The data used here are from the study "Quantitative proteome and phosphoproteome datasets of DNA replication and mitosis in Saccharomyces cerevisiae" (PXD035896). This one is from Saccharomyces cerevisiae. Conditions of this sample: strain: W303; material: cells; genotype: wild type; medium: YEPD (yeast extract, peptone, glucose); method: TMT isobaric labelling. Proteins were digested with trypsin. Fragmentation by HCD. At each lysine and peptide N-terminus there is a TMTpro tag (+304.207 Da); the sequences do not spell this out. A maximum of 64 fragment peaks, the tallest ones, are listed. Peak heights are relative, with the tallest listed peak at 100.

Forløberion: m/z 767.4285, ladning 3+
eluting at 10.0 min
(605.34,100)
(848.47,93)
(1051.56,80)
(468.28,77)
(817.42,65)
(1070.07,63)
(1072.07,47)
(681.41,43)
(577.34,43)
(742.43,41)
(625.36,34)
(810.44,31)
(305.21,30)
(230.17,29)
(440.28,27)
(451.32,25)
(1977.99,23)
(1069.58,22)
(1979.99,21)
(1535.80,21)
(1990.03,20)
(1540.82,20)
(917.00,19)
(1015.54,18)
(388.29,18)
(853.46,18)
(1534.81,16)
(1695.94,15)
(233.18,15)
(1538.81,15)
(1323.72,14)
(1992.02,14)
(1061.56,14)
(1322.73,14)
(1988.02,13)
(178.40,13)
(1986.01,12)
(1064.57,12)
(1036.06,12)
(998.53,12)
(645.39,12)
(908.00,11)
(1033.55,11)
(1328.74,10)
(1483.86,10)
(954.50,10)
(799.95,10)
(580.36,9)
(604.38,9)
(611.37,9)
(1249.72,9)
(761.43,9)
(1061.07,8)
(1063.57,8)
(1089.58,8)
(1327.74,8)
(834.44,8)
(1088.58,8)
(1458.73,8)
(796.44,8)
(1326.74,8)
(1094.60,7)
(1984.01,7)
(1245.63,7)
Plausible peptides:
1) YHPDKPTGDTEK (almost certain)
Modified residues: only the fixed ones
Chemical formula: C84[13C]21H165N19[15N]6O31
Calculated monoisotopic mass: 2299.2630 Da
Mass error: +0.3 ppm
Explained intensity: 59%
Bonds covered: 11 of 11
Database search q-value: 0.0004
Neutral mass: 2299.264 Da
Ions assigned: tag ion = 305.21; a1 = 440.28; y1 = 451.32; b1 = 468.28; a2 = 577.34; y2 = 580.36; b2 = 605.34; b5²⁺ = 625.36; internal-PDK = 645.39; y3 = 681.41; y8²⁺ = 742.43; precursor-H2O³⁺ = 761.43; y4 = 796.44; y9²⁺ = 799.95; b9²⁺ = 810.44; b4 = 817.42; y10²⁺ = 848.47; y5 = 853.46; y11-H2O²⁺ = 908.00; y11²⁺ = 917.00; y6 = 954.50; y7-H2O = 1033.55; y7 = 1051.56; b5 = 1249.72; y8 = 1483.86; y10 = 1695.94